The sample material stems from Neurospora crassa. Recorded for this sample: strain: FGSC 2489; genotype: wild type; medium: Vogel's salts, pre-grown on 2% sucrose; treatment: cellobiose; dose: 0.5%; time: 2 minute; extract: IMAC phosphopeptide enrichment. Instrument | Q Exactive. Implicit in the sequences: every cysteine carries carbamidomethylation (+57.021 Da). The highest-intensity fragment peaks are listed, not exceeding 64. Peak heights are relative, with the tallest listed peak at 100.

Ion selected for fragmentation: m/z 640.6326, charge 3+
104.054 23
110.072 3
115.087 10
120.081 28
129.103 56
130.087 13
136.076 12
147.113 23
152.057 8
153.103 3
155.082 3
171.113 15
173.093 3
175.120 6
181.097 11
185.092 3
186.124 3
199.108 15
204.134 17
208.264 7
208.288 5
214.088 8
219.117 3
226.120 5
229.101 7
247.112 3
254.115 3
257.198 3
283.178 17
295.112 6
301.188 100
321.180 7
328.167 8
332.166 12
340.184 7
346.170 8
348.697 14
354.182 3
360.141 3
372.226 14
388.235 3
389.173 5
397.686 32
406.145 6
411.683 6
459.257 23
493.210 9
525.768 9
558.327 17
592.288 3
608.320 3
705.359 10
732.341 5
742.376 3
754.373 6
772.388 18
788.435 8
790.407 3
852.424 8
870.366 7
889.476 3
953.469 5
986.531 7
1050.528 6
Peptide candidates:
1. KKSS[Phospho]PMMPTFM[Oxidation]VSAPGK, 75%
2. KKS[Phospho]SPMMPTFM[Oxidation]VSAPGK, 25%
Observed mass: 1918.876 Da
Fragment assignments, taking the likeliest candidate:
104.054 23 imm M
110.072 3 ?
115.087 10 ?
120.081 28 imm F
129.103 56 b2^2
130.087 13 y1-NH3
136.076 12 ?
147.113 23 y1
152.057 8 ?
153.103 3 ?
155.082 3 PG internal
171.113 15 PT-CO internal
173.093 3 ?
175.120 6 ?
181.097 11 PT-H2O internal
185.092 3 ?
186.124 3 y2-H2O
199.108 15 PT internal
204.134 17 y2
208.264 7 ?
208.288 5 ?
214.088 8 ?
219.117 3 ?
226.120 5 APG internal
229.101 7 PM internal
247.112 3 b4-H2O^2
254.115 3 ?
257.198 3 b2
283.178 17 y3-H2O
295.112 6 FM[Oxidation] internal
301.188 100 y3
321.180 7 b6-H3PO4^2
328.167 8 ?
332.166 12 ?
340.184 7 ?
346.170 8 ?
348.697 14 ?
354.182 3 ?
360.141 3 PMM internal
372.226 14 y4
388.235 3 ?
389.173 5 ?
397.686 32 ?
406.145 6 ?
411.683 6 ?
459.257 23 y5
493.210 9 PTFM[Oxidation] internal
525.768 9 y10^2
558.327 17 y6
592.288 3 PTFM[Oxidation]V internal
608.320 3 ?
705.359 10 y7
732.341 5 ?
742.376 3 ?
754.373 6 ?
772.388 18 b7-H3PO4
788.435 8 y8-CH4SO
790.407 3 ?
852.424 8 y8
870.366 7 b7
889.476 3 y9-CH4SO
953.469 5 y9
986.531 7 y10-CH4SO
1050.528 6 y10